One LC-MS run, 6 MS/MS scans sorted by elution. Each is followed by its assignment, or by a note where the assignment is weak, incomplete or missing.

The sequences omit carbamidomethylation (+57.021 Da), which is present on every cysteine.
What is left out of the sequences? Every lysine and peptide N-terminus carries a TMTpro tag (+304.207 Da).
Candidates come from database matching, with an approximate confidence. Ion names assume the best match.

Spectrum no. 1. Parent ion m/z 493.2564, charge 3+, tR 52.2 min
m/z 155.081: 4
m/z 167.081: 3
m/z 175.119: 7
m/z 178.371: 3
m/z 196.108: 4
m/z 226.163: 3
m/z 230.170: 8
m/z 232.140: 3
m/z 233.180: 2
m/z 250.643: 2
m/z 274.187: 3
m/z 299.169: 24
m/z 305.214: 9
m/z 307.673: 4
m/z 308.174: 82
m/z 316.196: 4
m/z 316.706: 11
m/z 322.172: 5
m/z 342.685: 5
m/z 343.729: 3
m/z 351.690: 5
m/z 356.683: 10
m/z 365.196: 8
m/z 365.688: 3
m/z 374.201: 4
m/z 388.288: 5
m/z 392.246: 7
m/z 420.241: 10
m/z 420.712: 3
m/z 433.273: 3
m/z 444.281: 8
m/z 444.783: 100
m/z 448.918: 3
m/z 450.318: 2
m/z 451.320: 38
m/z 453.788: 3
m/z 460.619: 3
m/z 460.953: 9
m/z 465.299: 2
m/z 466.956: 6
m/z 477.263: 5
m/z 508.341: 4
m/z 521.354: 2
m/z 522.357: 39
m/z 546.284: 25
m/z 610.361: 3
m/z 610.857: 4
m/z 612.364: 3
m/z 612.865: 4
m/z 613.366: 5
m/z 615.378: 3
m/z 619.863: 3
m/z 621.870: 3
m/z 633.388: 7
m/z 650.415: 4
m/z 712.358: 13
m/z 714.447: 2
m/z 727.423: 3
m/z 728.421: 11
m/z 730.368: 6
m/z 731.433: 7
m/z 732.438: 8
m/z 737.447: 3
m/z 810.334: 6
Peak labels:
451.320,y1
226.163,y1++
522.357,y2
650.415,y3
737.447,y4
420.241,b1
477.263,b2
633.388,y3-NH3
546.284,b3-H3PO4
730.368,b5-H3PO4
810.334,b5-H2O
392.246,a1
305.214,tag ion
Match: DGS(ph)PSQAK (99%)
Formula: C47[13C]14H103N12[15N]4O23P; Theoretical neutral mass: 1476.7471 Da; From protein: Ribosome-binding protein 1 (Rrbp1, Q99PL5)

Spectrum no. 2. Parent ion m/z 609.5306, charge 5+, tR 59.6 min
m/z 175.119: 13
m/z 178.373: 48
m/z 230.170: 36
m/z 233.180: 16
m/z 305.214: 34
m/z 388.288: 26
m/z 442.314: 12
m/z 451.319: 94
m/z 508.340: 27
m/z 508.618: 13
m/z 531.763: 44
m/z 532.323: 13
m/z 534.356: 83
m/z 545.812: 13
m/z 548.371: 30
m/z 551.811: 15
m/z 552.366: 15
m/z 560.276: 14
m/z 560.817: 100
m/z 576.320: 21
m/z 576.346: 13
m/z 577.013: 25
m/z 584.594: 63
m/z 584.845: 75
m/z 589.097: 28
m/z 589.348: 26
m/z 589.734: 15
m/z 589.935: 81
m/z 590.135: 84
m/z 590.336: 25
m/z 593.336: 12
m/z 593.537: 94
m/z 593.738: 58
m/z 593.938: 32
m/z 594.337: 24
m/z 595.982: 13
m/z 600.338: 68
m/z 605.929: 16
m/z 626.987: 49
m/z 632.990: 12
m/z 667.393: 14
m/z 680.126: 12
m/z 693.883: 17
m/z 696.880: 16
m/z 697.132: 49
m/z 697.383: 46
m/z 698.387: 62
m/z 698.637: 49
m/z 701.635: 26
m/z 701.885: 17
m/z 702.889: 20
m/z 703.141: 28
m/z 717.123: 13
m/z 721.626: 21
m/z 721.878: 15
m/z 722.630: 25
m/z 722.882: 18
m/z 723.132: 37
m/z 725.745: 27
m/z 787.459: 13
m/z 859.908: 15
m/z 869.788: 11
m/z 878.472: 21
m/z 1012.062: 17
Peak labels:
451.319,y1
442.314,y2++
534.356,y4++
531.763,b6++
560.276,b7++
589.935,prec-H3PO4^5
605.929,prec-H2O^5
305.214,tag ion
590.135,prec-H3PO4^5 isotope
590.336,prec-H3PO4^5 2nd isotope
Match: RPMEEDGEEKS(ph)PSKK (80%); RPMEEDGEEKSPS(ph)KK (10%)
Too few site-determining ions to place the modification firmly.
From protein: Interleukin enhancer-binding factor 3 (Ilf3, Q9Z1X4)

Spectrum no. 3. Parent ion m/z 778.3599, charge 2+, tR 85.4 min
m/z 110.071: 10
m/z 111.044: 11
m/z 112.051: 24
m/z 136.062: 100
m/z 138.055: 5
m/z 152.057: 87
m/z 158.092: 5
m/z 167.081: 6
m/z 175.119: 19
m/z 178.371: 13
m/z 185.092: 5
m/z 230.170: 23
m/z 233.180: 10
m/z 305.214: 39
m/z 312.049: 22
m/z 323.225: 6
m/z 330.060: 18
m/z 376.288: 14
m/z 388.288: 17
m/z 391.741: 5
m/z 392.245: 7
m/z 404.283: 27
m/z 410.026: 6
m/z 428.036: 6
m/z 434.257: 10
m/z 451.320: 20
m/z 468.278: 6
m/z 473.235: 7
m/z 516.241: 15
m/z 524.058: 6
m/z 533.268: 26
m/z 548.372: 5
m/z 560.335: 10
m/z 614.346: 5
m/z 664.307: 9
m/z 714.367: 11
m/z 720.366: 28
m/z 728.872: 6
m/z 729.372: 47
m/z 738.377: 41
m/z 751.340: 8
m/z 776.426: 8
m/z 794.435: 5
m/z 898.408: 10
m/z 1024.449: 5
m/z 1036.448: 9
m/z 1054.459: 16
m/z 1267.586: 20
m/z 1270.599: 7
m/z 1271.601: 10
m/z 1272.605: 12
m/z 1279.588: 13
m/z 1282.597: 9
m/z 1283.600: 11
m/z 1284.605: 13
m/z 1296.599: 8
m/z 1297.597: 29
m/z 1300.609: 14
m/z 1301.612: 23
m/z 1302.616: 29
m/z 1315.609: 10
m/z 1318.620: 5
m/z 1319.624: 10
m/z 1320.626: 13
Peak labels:
175.119,y1
533.268,y5
664.307,y6
751.340,y7
898.408,y8
404.283,b1
158.092,y1-NH3
516.241,y5-NH3
1054.459,y10-H3PO4
560.335,b3-H3PO4
794.435,b5-H3PO4
376.288,a1
729.372,prec-H3PO4++
305.214,tag ion
Match: VSS(ph)FSMPSSSR (70%); VS(ph)SFSMPSSSR (30%)
Too few site-determining ions to place the modification firmly.
From protein: Inositol 1,4,5-trisphosphate-gated calcium channel ITPR3 (Itpr3, P70227)

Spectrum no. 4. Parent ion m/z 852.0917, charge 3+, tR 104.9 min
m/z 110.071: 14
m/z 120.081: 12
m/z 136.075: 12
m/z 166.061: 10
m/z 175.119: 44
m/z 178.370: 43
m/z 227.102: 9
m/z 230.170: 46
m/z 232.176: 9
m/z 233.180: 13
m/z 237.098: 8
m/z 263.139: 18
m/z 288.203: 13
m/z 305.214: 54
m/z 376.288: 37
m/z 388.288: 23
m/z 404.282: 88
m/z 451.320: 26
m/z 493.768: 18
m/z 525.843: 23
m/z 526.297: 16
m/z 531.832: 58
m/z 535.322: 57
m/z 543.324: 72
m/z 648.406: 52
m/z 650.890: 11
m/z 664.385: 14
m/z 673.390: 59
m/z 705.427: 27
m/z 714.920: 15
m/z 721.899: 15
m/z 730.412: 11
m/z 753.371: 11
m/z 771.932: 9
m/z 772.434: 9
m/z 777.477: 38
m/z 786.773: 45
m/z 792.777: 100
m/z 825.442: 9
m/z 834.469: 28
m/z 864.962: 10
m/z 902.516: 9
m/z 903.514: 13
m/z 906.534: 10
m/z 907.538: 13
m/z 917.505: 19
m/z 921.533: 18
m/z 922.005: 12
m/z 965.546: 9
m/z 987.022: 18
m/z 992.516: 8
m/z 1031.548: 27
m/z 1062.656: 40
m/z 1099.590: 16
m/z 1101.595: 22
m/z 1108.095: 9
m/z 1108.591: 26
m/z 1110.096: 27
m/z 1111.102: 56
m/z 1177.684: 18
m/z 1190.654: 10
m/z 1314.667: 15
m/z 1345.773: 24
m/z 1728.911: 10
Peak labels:
175.119,y1
288.203,y2
543.324,y5
404.282,b1
535.322,b2
648.406,b3
705.427,b4
834.469,b5
526.297,y5-NH3
664.385,y10-H3PO4++
917.505,b6-H3PO4
1031.548,b7-H3PO4
1314.667,b10-H3PO4
376.288,a1
305.214,tag ion
Match: VMLGET(ph)NPADS(ph)KPGTIR (99%)
Formula: C91[13C]14H180N24[15N]4O38P2S; Theoretical neutral mass: 2553.2560 Da

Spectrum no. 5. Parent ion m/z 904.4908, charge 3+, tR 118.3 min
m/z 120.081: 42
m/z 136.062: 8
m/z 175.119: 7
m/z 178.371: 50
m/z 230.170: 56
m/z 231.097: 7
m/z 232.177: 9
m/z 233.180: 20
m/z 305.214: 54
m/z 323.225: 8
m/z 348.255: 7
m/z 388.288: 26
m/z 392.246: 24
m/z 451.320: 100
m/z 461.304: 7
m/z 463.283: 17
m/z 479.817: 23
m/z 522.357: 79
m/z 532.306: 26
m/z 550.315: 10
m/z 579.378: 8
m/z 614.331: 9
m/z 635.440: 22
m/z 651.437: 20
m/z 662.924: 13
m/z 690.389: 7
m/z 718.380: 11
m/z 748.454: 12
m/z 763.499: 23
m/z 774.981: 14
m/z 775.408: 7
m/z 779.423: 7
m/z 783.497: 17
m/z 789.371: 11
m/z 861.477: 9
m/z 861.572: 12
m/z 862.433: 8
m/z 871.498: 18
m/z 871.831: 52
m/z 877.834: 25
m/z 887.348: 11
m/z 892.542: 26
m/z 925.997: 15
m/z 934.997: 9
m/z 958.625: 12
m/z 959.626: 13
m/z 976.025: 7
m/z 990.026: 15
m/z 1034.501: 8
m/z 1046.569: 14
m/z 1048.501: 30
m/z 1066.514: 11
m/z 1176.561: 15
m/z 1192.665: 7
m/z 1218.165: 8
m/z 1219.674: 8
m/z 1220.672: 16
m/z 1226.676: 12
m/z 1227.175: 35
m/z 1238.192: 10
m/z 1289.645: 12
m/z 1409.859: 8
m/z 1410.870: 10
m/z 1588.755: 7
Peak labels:
451.320,y1
522.357,y2
635.440,y3
763.499,y4
892.542,y5
662.924,y6++
783.497,y8++
392.246,b1
463.283,b2
550.315,b3
774.981,y8-NH3++
532.306,b3-H2O
718.380,b4-H2O
775.408,b5-H2O
862.433,b6-H3PO4
1048.501,b8-H3PO4
1176.561,b9-H3PO4
1289.645,b10-H3PO4
861.477,b11-H3PO4++
925.997,b12-H3PO4++
990.026,b13-H3PO4++
1046.569,b14-H3PO4++
871.831,prec-H3PO4+++
305.214,tag ion
Match: SASWGS(ph)ADQLKEQIAK (60%); SAS(ph)WGSADQLKEQIAK (40%)
Too few site-determining ions to place the modification firmly.
From protein: Glucocorticoid induced transcript 1 (Glcci1, A0A0R4J1Y9)

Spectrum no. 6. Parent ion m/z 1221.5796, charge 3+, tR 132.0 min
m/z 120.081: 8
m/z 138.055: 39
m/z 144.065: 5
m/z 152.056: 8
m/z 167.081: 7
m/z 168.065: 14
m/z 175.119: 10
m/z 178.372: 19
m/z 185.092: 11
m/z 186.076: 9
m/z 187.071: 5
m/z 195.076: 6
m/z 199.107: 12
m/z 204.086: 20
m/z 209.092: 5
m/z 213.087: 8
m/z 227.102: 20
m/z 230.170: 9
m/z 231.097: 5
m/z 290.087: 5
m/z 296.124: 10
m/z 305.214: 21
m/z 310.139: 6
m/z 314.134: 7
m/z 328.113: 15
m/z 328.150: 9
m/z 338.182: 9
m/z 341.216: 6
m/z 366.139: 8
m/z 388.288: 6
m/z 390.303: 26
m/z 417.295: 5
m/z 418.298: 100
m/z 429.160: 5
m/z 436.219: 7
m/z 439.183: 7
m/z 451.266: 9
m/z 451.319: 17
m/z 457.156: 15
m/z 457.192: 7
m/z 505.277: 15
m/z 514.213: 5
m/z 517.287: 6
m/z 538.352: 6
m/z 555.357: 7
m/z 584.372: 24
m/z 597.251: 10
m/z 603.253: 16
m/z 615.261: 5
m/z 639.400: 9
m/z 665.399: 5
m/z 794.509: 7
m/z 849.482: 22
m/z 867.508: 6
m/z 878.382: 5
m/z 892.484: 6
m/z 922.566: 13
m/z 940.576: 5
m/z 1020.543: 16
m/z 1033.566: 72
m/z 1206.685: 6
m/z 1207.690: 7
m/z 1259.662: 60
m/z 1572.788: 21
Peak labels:
175.119,y1
338.182,y2
451.266,y3
665.399,y5
849.482,y7
1033.566,y9
517.287,y9++
1259.662,y11
1572.788,y14
418.298,b1
892.484,b5
1020.543,b6
584.372,b3-H3PO4
794.509,b5-H3PO4
922.566,b6-H3PO4
390.303,a1
167.081,PS-H2O internal
185.092,PS internal
187.071,EG internal
199.107,TP internal
209.092,PE-H2O internal
213.087,PD internal
227.102,PE internal
231.097,ET internal
296.124,TPD-H2O internal
310.139,PET-H2O internal
314.134,TPD internal
328.113,PDD internal
328.150,PET internal
429.160,TPDD internal
457.156,PDDE internal
457.192,PETE internal
514.213,PETEG internal
603.253,PS(ph)PLQ internal
615.261,PETEGT internal
305.214,tag ion
Match: IPS(ph)PLQPETEGTPDDEPSEPEPSPSTLIYR (90%)
Formula: C151[13C]7H246N35[15N]2O60P; Theoretical neutral mass: 3661.7249 Da; From protein: Protein lin-37 homolog (Lin37, Q9D8N6)

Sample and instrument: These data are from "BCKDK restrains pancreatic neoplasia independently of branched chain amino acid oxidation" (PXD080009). The sample analysed here came from Mus musculus. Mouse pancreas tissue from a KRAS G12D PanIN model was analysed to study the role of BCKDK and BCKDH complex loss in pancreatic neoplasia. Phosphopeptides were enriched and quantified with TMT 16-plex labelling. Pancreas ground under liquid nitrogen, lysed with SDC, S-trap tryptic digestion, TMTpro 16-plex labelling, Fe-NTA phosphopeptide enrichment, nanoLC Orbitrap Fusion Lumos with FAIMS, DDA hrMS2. Conditions of this sample: material: pancreas tissue; extract: phosphopeptide enrichment (Fe-NTA). Peptides were generated by digestion with trypsin. Spectra were acquired by HCD fragmentation; the instrument was Orbitrap Fusion Lumos.